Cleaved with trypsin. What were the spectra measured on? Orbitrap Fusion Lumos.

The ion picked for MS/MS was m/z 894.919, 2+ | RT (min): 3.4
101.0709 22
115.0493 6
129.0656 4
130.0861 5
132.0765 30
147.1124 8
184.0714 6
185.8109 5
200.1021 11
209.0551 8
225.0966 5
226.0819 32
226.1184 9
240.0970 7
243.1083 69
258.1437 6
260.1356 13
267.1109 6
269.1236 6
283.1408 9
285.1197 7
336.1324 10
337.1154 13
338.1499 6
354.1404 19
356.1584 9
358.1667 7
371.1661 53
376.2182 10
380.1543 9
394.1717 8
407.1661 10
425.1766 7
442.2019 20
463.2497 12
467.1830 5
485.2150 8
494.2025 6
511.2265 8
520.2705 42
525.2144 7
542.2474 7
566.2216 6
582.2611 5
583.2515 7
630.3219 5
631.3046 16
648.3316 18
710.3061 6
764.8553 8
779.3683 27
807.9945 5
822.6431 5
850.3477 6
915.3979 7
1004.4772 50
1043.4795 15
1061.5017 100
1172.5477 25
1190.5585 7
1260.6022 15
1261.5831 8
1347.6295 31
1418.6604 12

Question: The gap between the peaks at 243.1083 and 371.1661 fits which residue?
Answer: The spacing comes out at 128.0578. That corresponds to glutamine (Q), residue mass 128.0586.

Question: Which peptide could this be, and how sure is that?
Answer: NQQASAQGPQMQGSTQK [99%]

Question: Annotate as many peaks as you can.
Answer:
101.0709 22 Q immonium
115.0493 6 none
129.0656 4 none
130.0861 5 y1-NH3
132.0765 30 none
147.1124 8 y1
184.0714 6 none
185.8109 5 none
200.1021 11 int(QA)
209.0551 8 none
225.0966 5 b2-H2O
226.0819 32 b2-NH3
226.1184 9 int(PQ)
240.0970 7 none
243.1083 69 b2
258.1437 6 y2-NH3
260.1356 13 none
267.1109 6 none
269.1236 6 none
283.1408 9 int(QGP)
285.1197 7 none
336.1324 10 none
337.1154 13 none
338.1499 6 none
354.1404 19 b3-NH3
356.1584 9 none
358.1667 7 none
371.1661 53 b3
376.2182 10 y3
380.1543 9 none
394.1717 8 none
407.1661 10 none
425.1766 7 b4-NH3
442.2019 20 b4
463.2497 12 y4
467.1830 5 none
485.2150 8 int(PQMQ)
494.2025 6 none
511.2265 8 b5-H2O
520.2705 42 y5
525.2144 7 none
542.2474 7 none
566.2216 6 none
582.2611 5 b6-H2O
583.2515 7 none
630.3219 5 y6-H2O
631.3046 16 y6-NH3
648.3316 18 y6
710.3061 6 none
764.8553 8 y15-H2O²⁺
779.3683 27 y7
807.9945 5 none
822.6431 5 none
850.3477 6 none
915.3979 7 none
1004.4772 50 y9
1043.4795 15 none
1061.5017 100 y10
1172.5477 25 none
1190.5585 7 none
1260.6022 15 y12
1261.5831 8 none
1347.6295 31 y13
1418.6604 12 y14

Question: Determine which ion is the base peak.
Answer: m/z 1061.5017 corresponds to y10, i.e. the last 10 residues (GPQMQGSTQK), charge 1+.